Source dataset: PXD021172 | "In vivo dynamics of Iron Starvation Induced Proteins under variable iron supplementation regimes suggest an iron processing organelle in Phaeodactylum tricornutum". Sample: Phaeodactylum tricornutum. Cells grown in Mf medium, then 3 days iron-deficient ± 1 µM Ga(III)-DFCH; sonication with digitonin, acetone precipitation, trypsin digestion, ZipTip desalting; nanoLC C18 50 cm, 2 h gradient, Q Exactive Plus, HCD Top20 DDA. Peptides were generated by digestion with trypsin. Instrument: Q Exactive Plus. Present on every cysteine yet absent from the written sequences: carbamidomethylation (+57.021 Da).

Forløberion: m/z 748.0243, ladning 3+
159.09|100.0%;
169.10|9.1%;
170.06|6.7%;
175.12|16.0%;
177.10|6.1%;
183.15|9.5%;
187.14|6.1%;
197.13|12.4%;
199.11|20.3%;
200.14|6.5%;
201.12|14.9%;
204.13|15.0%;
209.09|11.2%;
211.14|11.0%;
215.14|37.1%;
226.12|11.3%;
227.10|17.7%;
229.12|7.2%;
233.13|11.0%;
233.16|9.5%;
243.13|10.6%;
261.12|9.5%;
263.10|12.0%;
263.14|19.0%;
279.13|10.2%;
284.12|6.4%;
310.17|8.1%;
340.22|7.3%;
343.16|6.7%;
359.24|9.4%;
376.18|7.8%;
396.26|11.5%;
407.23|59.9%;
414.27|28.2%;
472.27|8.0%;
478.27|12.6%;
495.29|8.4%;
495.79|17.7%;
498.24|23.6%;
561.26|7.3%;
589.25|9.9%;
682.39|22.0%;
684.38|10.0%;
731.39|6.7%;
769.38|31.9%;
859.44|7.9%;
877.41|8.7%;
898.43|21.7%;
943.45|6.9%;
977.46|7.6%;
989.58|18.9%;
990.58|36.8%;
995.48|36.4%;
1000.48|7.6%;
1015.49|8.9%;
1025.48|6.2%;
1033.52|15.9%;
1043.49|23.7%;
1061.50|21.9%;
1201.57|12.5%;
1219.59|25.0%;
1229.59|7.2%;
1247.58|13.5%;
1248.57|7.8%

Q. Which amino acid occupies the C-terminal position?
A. Lysine [K].

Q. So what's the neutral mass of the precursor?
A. In daltons, 2241.051, from (m/z − 1.00728) × 3.

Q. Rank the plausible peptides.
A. {"ELWYREPSWPEGSFAPYK": 0.99}

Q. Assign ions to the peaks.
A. 159.09 W immonium; 169.10 int(AP); 199.11 int(EP-CO); 209.09 int(EP-H2O); 215.14 a2; 227.10 int(EP); 233.13 int(PY-CO); 243.13 b2; 261.12 int(PY); 284.12 int(PEG); 310.17 y2; 407.23 y3; 478.27 y4; 498.24 y9 2+; 769.38 y7; 877.41 b6; 898.43 y8; 977.46 y9-H2O; 995.48 y9; 1000.48 y16 2+; 1043.49 b8-H2O; 1061.50 b8; 1219.59 a9; 1247.58 b9

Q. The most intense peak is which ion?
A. m/z 159.09 is assigned as W immonium, that is, the immonium ion of tryptophan.

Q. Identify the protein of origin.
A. Uncharacterized protein (PHATRDRAFT_45205, B7FWU2), residues 138 to 155.

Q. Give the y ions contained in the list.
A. y2, y3, y4, y7, y8, y9 and y16.